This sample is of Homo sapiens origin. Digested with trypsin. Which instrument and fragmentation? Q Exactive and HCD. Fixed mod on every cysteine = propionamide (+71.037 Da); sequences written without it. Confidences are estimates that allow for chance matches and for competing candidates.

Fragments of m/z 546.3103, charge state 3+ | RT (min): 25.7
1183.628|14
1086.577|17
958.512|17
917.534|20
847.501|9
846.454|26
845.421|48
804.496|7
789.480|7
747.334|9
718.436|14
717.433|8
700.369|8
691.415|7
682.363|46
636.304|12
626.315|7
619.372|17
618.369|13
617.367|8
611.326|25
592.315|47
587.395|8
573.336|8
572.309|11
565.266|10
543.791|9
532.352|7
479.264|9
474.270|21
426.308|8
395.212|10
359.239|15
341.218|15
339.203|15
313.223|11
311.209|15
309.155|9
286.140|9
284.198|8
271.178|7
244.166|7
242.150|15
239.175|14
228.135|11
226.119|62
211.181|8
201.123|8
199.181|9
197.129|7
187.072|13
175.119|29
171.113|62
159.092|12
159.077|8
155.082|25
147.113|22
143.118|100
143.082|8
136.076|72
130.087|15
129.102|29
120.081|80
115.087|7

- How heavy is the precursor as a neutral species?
  1635.909 Da, from (m/z − 1.00728) × 3.

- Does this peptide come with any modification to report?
  None.

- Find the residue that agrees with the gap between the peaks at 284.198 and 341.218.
  The separation is 57.020, consistent with glycine (G) at residue mass 57.021.

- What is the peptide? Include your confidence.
    GLLGLPGALYAHDALR (high, 99%)

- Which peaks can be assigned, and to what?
  136.076 = imm(Y); 143.118 = a2; 155.082 = int(PG); 159.077 = int(DA-28); 171.113 = b2; 175.119 = y1; 187.072 = int(DA); 226.119 = int(PGA); 242.150 = int(GAL); 271.178 = y2-17; 284.198 = b3; 313.223 = a4; 339.203 = int(LPGA); 341.218 = b4; 359.239 = y3; 474.270 = y4; 543.791 = y10^2+; 592.315 = y11^2+; 611.326 = y5; 682.363 = y6; 845.421 = y7; 958.512 = y8; 1086.577 = y10; 1183.628 = y11